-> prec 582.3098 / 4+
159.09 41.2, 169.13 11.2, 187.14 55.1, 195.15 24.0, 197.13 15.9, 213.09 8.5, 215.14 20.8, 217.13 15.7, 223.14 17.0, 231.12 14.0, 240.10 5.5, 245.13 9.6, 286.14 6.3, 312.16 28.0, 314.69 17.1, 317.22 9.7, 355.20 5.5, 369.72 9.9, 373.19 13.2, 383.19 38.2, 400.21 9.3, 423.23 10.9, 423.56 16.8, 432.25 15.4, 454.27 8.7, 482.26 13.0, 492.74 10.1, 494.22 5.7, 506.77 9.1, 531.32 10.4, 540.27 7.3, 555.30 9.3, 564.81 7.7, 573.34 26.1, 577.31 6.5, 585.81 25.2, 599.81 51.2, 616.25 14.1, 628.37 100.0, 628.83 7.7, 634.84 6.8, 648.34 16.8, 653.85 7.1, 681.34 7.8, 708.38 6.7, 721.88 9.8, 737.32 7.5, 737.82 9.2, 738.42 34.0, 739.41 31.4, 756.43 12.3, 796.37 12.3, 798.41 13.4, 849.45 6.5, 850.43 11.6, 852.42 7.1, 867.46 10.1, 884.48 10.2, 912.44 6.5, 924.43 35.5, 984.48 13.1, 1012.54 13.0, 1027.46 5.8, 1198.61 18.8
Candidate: TLWKHQFAWPFQQPVDAVK, 99%
Explained intensity: 63% | Cleavages seen: 10 of 18 | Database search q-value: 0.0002 | Protein match: Bromodomain-containing protein 4 (BRD4, O60885) | Taxon: Homo sapiens
Peak assignments: 159.09 Imm-W, 187.14 a2, 197.13 b2-H2O, 215.14 b2, 217.13 PF-CO internal, 245.13 PF internal, 286.14 VDA internal, 312.16 PVD internal, 314.69 y6++, 317.22 y3, 369.72 y7-H2O++, 373.19 PFQ internal, 383.19 PVDA internal, 400.21 b9+++, 432.25 y4, 482.26 PVDAV internal, 506.77 b8++, 531.32 y5, 564.81 y10++, 599.81 b9++, 628.37 y6, 648.34 b10++, 721.88 b11++, 738.42 y7-H2O, 739.41 y7-NH3, 756.43 y7, 867.46 y8-NH3, 884.48 y8, 1012.54 b8, 1198.61 b9

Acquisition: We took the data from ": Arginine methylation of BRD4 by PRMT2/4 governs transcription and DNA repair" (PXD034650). The sample originates from Homo sapiens. The sample: strain: HEK293T; material: Myc-BRD4 immunoprecipitate gel band; genotype: overexpression of Myc-BRD4. Proteins were cut into peptides with trypsin. Acquisition details: instrument Orbitrap Fusion Lumos, fragmentation HCD.